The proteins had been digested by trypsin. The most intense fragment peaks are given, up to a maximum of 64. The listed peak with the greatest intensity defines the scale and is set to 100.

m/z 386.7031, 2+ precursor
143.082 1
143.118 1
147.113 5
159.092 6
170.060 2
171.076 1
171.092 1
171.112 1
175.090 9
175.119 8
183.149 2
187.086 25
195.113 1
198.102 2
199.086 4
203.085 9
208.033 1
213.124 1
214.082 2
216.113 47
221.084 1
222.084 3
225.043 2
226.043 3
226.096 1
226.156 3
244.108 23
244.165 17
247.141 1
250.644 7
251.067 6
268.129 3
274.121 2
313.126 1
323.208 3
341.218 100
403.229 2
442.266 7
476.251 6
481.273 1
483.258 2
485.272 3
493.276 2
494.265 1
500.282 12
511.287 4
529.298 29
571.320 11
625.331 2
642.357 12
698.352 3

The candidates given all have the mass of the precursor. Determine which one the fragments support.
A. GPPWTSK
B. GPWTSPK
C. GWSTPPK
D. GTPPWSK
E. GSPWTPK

Option: C; peptide: GWSTPPK. Count of matched b and y ions: 1 for A, 2 for B, 6 for C, 1 for D and 2 for E.

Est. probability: 0.99
Interpreted peaks:
m/z 147.11: y1
m/z 159.09: Imm-W
m/z 195.11: PP internal
m/z 213.12: y4-NH3^2
m/z 216.11: a2
m/z 226.10: b2-H2O
m/z 226.16: y2-H2O
m/z 244.11: b2
m/z 244.17: y2
m/z 274.12: WS internal
m/z 313.13: b3-H2O
m/z 323.21: y3-H2O
m/z 341.22: y3
m/z 442.27: y4
m/z 511.29: y5-H2O
m/z 529.30: y5
m/z 698.35: y6-NH3